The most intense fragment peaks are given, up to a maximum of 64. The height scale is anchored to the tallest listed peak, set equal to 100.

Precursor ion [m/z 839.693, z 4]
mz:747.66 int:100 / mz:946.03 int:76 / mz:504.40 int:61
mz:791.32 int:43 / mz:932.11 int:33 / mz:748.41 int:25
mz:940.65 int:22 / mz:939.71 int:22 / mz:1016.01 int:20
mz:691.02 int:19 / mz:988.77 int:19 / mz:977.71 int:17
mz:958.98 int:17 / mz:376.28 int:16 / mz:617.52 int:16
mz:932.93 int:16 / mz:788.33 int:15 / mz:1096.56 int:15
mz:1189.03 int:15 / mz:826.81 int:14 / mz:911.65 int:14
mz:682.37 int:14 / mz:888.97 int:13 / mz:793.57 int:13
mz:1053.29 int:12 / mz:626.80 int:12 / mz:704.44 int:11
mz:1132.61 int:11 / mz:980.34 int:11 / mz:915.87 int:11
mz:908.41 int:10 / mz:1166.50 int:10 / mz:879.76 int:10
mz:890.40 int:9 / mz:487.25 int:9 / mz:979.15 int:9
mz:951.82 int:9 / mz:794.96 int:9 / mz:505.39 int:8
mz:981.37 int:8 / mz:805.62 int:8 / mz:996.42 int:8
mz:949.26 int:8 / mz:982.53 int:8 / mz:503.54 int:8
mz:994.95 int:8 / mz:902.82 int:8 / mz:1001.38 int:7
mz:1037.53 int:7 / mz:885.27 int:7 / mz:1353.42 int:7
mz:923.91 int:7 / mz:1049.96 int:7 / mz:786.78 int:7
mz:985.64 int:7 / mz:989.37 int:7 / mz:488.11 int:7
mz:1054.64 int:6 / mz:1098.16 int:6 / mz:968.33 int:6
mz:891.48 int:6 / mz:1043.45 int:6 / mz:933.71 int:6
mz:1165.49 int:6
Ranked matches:
#1 (tmt)-SPLM(ox)SEFQSQISSNPELAAIFESIQK(tmt) - 90%
Modified residues: a TMT 6/10/11-plex tag on the N-terminus, oxidation on M4 and a TMT 6/10/11-plex tag on K26
Elemental formula: C143[13C]8H241N33[15N]2O48S
Theoretical neutral mass: 3354.7423 Da
Backbone bonds with an ion: 12 of 25
Species: Homo sapiens
Observed mass: 3354.743 Da
Residues whose order the peaks leave open: S1-E6, S9-Q10, S13-N14, P15-I20, F21-E22
Marked peaks:
mz:747.66 int:100 b11++ / mz:946.03 int:76 ? / mz:504.40 int:61 y2
mz:791.32 int:43 b12++ / mz:932.11 int:33 y15++ / mz:748.41 int:25 ?
mz:940.65 int:22 ? / mz:939.71 int:22 ? / mz:1016.01 int:20 ?
mz:691.02 int:19 ? / mz:988.77 int:19 y16++ / mz:977.71 int:17 ?
mz:958.98 int:17 ? / mz:376.28 int:16 y1 / mz:617.52 int:16 y3
mz:932.93 int:16 ? / mz:788.33 int:15 y12++ / mz:1096.56 int:15 b18++ or y18++
mz:1189.03 int:15 b20++ / mz:826.81 int:14 ? / mz:911.65 int:14 ?
mz:682.37 int:14 ? / mz:888.97 int:13 y14++ / mz:793.57 int:13 ?
mz:1053.29 int:12 ? / mz:626.80 int:12 ? / mz:704.44 int:11 y4
mz:1132.61 int:11 ? / mz:980.34 int:11 ? / mz:915.87 int:11 ?
mz:908.41 int:10 ? / mz:1166.50 int:10 ? / mz:879.76 int:10 y14-H2O++
mz:890.40 int:9 b6 / mz:487.25 int:9 ? / mz:979.15 int:9 ?
mz:951.82 int:9 ? / mz:794.96 int:9 ? / mz:505.39 int:8 y2 isotope
mz:981.37 int:8 ? / mz:805.62 int:8 ? / mz:996.42 int:8 ?
mz:949.26 int:8 ? / mz:982.53 int:8 ? / mz:503.54 int:8 ?
mz:994.95 int:8 ? / mz:902.82 int:8 ? / mz:1001.38 int:7 ?
mz:1037.53 int:7 b7 / mz:885.27 int:7 ? / mz:1353.42 int:7 ?
mz:923.91 int:7 ? / mz:1049.96 int:7 ? / mz:786.78 int:7 ?
mz:985.64 int:7 ? / mz:989.37 int:7 ? / mz:488.11 int:7 ?
mz:1054.64 int:6 ? / mz:1098.16 int:6 ? / mz:968.33 int:6 ?
mz:891.48 int:6 ? / mz:1043.45 int:6 ? / mz:933.71 int:6 ?
mz:1165.49 int:6 b8

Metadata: The sample is from Homo sapiens. Experimental condition: fraction: 17. The enzyme used for digestion was trypsin. Acquired on Orbitrap Fusion Lumos with CID. Expect fragment mass errors of up to 0.5 m/z.